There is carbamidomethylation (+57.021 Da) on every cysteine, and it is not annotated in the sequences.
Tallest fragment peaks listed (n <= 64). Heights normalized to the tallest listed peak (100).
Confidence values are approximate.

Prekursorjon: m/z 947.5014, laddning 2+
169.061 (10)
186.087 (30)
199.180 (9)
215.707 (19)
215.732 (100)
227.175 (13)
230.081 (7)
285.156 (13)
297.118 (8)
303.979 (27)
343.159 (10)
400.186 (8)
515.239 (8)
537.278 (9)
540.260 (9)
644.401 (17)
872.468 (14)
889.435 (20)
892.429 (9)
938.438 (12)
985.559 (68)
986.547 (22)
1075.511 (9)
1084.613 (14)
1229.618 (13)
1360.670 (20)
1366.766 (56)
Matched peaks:
985.559,y9
1366.766,y13
186.087,b2
1084.613,y10
285.156,b3
169.061,b2-NH3
343.159,int QVD
892.429,b9-NH3
400.186,b4
Rank 1: GQVDQPANVPDSILLEAK
Match confidence: 90%
Other contenders: nothing close
Mods: none | Error: +2.1 ppm | Intensity explained: 39% | Bond coverage: 6 of 17 | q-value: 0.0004 | From protein: Pogo transposable element derived with ZNF domain (POGZ, E1BPS7) | Protein's organism: Bos taurus | Observed mass: 1892.988 Da | Stretches of unproven order: G1-Q2, P6-N8, P10-K18

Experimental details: The material is from Bos taurus. The sample: material: hypothalamic arcuate nucleus. Digestion was done with trypsin. Recorded with HCD fragmentation (instrument: Q Exactive HF).